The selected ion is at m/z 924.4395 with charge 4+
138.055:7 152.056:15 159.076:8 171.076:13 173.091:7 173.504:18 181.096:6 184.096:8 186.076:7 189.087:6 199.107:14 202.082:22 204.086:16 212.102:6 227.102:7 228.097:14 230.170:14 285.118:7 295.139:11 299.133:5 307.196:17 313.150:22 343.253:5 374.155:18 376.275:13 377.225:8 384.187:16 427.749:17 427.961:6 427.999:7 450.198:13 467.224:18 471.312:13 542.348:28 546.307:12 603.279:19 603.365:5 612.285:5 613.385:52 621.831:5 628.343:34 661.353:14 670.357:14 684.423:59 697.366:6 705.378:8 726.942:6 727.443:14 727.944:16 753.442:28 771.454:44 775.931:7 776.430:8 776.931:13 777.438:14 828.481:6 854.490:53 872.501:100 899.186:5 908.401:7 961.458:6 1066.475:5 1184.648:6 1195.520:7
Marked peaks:
b7 872.501
b5 684.423
b7-H2O 854.490
b4 613.385
b6 771.454
b3 542.348
b6-H2O 753.442
internal PTN 313.150
internal SN 202.082
internal PTNA 384.187
tag ion 230.170
internal TP 199.107
b2 471.312
internal PTN-H2O 295.139
internal AS 159.076
internal AT 173.091
y13 1195.520
b10 1184.648
y2-H2O 189.087
internal TP-H2O 181.096
b1 343.253
Rank 1: [+229.1629]-IQAAASTPTNATAASDANTGDRGQTNNAASASASNST (confidence 90%)
Modifications: a TMT 6/10/11-plex tag on the N-terminus; Error: +0.6 ppm; Matched intensity: 53%; Backbone bonds with an ion: 9 of 36; Source protein: Glycogen synthase kinase-3 beta (GSK3B, P49841); Location: 384-420; Measured neutral mass: 3693.729 Da; Residues whose order the peaks leave open: P8-N10, A11-Q24, T25-T37

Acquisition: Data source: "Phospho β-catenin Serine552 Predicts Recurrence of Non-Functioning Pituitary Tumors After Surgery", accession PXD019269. The sample analysed here came from Homo sapiens. The sample: material: pituitary tumour tissue; clinical group: non-functioning pituitary tumour; extract: TiO2 phosphopeptide enrichment; tmt channels: non-invasive/non-recurrent (126), invasive (127, 129), recurrent (130); fraction: bRPLC fraction 2. Protease: trypsin. Instrument and fragmentation method: LTQ Orbitrap, HCD.